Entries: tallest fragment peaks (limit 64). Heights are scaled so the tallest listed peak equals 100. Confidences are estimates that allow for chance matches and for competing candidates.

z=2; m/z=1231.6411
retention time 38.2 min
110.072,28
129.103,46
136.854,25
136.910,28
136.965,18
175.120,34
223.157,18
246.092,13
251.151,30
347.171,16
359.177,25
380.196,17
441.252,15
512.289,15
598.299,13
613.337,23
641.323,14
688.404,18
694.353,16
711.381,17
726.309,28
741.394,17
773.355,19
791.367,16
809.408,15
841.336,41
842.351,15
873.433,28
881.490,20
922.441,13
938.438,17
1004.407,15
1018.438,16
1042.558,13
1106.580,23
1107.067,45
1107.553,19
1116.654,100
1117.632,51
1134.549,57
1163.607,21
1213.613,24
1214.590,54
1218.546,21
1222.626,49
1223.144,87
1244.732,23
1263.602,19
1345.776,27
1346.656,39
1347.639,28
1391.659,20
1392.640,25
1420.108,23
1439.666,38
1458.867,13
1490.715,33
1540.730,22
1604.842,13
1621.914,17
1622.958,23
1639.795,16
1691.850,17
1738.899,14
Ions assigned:
| m/z | ion |
|---|---|
| 1116.654 | y10 |
| 1222.626 | p-H2O^2+ |
| 841.336 | b8 |
| 175.120 | y1 |
| 251.151 | b2 |
| 726.309 | b7 |
| 110.072 | H immonium |
| 1345.776 | y12 |
| 1106.580 | y20^2+ |
| 1244.732 | y11 |
| 1218.546 | b11 |
| 223.157 | a2 |
| 688.404 | y6 |
| 1621.914 | y14 |
| 380.196 | b3 |
| 1004.407 | b9 |
| 1458.867 | y13 |
| 922.441 | b17-H2O^2+ |
Proposed sequence: HLESGSDDYLTKPFAISELLAR
Reliability: fairly confident
Modified residues: none | Elemental formula: C110H172N28O36 | Calculated mass: 2461.2489 Da | Error: +7.6 ppm | Matched intensity: 31% | Taxon: Nitratidesulfovibrio vulgaris | Order not fixed by the main ion series: H1-L2, S4-D7, P13-I16, S17-A21
Likely also present: LENGQVMSIVQEPDEVFTVGDR, charge 2, m/z 1231.60; its peaks: y3 347.171, y6 694.353, y10 1134.549, y12 1391.659, y13 1490.715, b14 1540.730

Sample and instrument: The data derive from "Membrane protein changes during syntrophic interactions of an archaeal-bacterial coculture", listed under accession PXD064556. Species listed for the study: Nitratidesulfovibrio vulgaris str. Hildenborough and Methanococcus maripaludis S2. Sample conditions: material: whole cells; medium: CCMA medium, anaerobic, 37 °C; time: stationary phase. The proteins had been digested by trypsin. MS2 spectra: HCD, acquired on Orbitrap Exploris 480.